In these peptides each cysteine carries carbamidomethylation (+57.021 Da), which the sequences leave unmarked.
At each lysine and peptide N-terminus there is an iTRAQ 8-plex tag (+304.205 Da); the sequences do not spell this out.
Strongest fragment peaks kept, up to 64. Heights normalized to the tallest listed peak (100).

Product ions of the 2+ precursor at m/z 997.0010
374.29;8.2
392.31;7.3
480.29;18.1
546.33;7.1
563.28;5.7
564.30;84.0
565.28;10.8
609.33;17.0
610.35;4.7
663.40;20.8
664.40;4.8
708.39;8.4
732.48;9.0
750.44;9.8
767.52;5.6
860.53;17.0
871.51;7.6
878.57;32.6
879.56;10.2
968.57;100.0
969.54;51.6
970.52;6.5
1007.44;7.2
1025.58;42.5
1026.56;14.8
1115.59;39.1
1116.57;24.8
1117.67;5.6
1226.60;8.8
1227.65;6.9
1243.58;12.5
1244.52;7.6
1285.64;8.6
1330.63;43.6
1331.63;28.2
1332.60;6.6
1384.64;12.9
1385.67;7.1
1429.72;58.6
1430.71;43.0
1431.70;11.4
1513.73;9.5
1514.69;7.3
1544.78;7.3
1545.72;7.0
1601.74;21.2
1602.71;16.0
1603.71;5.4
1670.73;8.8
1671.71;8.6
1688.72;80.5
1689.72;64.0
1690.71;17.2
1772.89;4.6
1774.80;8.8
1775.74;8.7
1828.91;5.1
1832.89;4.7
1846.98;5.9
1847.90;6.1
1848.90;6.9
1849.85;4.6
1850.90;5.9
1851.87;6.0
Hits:
- SGDVSQFPYVEFTGR (confidence 0.99)
Mods: only the fixed ones | Chemical formula: C83[13C]7H133N22[15N]O28 | Monoisotopic mass: 1991.9896 Da | Error: -1.1 ppm | Explained intensity: 74% | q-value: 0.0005 | Protein match: Transmembrane protein 106B (Tmem106b, Q6AYA5) | Order not fixed by the main ion series: F12-R15
Peak identities: 480.29 [y4]; 609.33 [y5]; 708.39 [y6]; 871.51 [y7]; 968.57 [y8]; 1115.59 [y9]; 1243.58 [y10]; 1330.63 [y11]; 1429.72 [y12]; 1544.78 [y13]; 1601.74 [y14]; 392.31 [b1]; 564.30 [b3]; 663.40 [b4]; 750.44 [b5]; 878.57 [b6]; 1025.58 [b7]; 1285.64 [b9]; 1384.64 [b10]; 1513.73 [b11]; 1226.60 [y10-NH3]; 546.33 [b3-H2O]; 732.48 [b5-H2O]; 860.53 [b6-H2O]; 1007.44 [b7-H2O]; 565.28 [b3 M+1]; 610.35 [y5 M+1]; 664.40 [b4 M+1]; 879.56 [b6 M+1]; 969.54 [y8 M+1]; 1026.56 [b7 M+1]; 1116.57 [y9 M+1]; 1227.65 [y10-NH3 M+1]; 1244.52 [y10 M+1]; 1331.63 [y11 M+1]; 1385.67 [b10 M+1]; 1430.71 [y12 M+1]; 1514.69 [b11 M+1]; 1545.72 [y13 M+1]; 1602.71 [y14 M+1]

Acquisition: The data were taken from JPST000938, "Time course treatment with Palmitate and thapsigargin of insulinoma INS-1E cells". The sample material stems from Rattus rattus. Conditions of this sample: material: INS-1E insulinoma cells; strain: INS-1E. The digesting enzyme was trypsin. The fragmentation method was CID, and the measurements were made on LTQ Orbitrap Velos. The fragment scans are low resolution (about ±0.5 m/z).